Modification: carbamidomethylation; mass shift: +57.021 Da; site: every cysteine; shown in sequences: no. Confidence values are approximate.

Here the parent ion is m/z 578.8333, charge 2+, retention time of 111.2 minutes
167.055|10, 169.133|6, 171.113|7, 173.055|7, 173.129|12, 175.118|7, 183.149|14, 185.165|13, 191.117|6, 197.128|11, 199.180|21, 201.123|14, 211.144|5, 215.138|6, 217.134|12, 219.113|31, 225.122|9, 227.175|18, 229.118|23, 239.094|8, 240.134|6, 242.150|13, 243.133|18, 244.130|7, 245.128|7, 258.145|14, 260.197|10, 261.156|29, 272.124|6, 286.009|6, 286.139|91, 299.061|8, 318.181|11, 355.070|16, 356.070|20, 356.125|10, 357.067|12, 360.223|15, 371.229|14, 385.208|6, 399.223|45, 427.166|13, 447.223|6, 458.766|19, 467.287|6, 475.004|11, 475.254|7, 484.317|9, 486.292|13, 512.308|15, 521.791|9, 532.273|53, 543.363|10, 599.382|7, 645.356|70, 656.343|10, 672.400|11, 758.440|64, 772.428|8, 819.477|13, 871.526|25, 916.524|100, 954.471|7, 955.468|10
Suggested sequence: GDILILGDVNK
Probability correct: 99%
Modified residues: none | Molecular formula: C51H89N13O17 | Monoisotopic mass: 1155.6499 Da | Intensity explained: 51% | Bonds covered: 8 of 10 | From protein: Probable septum site-determining protein MinC (minC, O67034) | Observed mass: 1155.652 Da | Order not fixed by the main ion series: G1-D2, N10-K11
What each peak is:
* 261.156 = y2
* 360.223 = y3
* 475.254 = y4
* 532.273 = y5
* 645.356 = y6
* 758.440 = y7
* 871.526 = y8
* 173.055 = b2
* 286.139 = b3
* 399.223 = b4
* 512.308 = b5
* 244.130 = y2-NH3
* 258.145 = a3
* 371.229 = a4
* 484.317 = a5
* 171.113 = int(LG)
* 199.180 = int(IL-CO)
* 201.123 = int(DI-CO)
* 227.175 = int(IL)
* 229.118 = int(DI)
* 272.124 = int(GDV)
* 385.208 = int(LGDV)
Apparently also in the isolation window: IQPFEGVVIR (2+, m/z 579.34): y1 175.118, b2 242.150, y5 543.363, y6 672.400, y7 819.477, y8 916.524

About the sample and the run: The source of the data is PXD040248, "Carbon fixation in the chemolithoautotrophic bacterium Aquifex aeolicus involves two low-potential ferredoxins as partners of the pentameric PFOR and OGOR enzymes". The biological source of the sample is Aquifex aeolicus. Recorded for this sample: strain: VF5; material: cells; medium: SME mineral medium with thiosulfate under H2/CO2; time: late exponential phase; extract: total protein extract (5% SDS), S-Trap digestion. Proteins were cut into peptides with trypsin. Setup: Q Exactive, HCD.